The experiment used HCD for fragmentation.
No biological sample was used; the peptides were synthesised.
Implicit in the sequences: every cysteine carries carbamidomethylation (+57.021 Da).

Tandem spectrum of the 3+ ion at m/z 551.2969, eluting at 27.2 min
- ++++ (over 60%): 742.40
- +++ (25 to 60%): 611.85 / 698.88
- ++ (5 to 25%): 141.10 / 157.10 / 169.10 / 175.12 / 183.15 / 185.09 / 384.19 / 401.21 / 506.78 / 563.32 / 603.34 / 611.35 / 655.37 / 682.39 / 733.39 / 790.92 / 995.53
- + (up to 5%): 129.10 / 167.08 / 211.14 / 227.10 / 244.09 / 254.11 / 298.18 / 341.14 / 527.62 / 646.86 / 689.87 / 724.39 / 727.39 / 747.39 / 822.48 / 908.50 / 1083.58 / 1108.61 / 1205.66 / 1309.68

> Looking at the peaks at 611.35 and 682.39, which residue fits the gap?
The gap comes to 71.04. The residue that fits is alanine (A), residue mass 71.04.

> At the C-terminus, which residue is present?
It is arginine (R).

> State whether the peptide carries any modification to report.
None to report.

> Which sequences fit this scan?
APSSSPLSSRAPLPER (prob. 99%)

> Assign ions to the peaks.
141.10 is a_2, 157.10 is int PS-CO, 167.08 is int PS-H2O, 169.10 is b_2, 175.12 is y_1, 183.15 is int PL-CO, 185.09 is int PS, 211.14 is int PL, 227.10 is int PE, 298.18 is int SPL, 384.19 is y_3-NH3, 401.21 is y_3, 506.78 is y_9 2+, 527.62 is y_15 3+, 563.32 is y_10 2+, 603.34 is y_11-NH3 2+, 611.35 is y_5, 611.85 is y_11 2+, 646.86 is y_12-NH3 2+, 655.37 is y_12 2+, 682.39 is y_6, 689.87 is y_13-H2O 2+, 698.88 is y_13 2+, 733.39 is y_14-H2O 2+, 742.40 is y_14 2+, 790.92 is y_15 2+, 908.50 is y_8-NH3, 995.53 is y_9-NH3, 1108.61 is y_10-NH3, 1205.66 is y_11-NH3